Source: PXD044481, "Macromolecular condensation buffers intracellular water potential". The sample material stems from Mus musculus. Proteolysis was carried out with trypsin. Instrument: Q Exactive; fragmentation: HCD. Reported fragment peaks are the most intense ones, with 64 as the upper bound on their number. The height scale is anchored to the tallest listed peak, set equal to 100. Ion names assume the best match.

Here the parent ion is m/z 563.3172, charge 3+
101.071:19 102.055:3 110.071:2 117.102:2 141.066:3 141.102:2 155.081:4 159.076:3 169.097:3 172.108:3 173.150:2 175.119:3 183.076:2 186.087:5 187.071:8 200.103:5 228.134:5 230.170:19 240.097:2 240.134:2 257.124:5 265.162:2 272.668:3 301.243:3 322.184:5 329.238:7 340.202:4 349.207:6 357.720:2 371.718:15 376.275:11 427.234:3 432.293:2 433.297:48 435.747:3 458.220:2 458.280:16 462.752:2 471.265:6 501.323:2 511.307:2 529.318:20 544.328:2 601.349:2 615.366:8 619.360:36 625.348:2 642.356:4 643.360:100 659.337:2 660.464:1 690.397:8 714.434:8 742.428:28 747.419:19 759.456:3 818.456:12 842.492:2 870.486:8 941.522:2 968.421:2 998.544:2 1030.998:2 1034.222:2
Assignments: 376.275 is y1, 433.297 is y2, 619.360 is y4, 690.397 is y5, 747.419 is y6, 818.456 is y7, 329.238 is b1, 458.280 is b2, 529.318 is b3, 643.360 is b4, 742.428 is b5, 870.486 is b6, 941.522 is b7, 998.544 is b8, 544.328 is y3-H2O, 272.668 is y3-H2O^2, 601.349 is y4-H2O, 511.307 is b3-H2O, 625.348 is b4-H2O, 301.243 is a1, 501.323 is a3, 615.366 is a4, 714.434 is a5, 842.492 is a6, 159.076 is int. GE-CO, 172.108 is int. QA-CO, 186.087 is int. AN, 187.071 is int. GE, 200.103 is int. QA, 228.134 is int. VQ, 257.124 is int. QAG, 101.071 is imm Q, 102.055 is imm E, 230.170 is cleaved tag
Possible sequences:
1. [TMT6plex]-VEANVQAGAGEGK[TMT6plex] (confidence 99%)
Mods: a TMT 6/10/11-plex tag on the N-terminus and a TMT 6/10/11-plex tag on K13 | Monoisotopic mass: 1686.9306 Da | Bond coverage: 11 of 12 | Organism: Mus musculus | Order taken from the database: G10-E11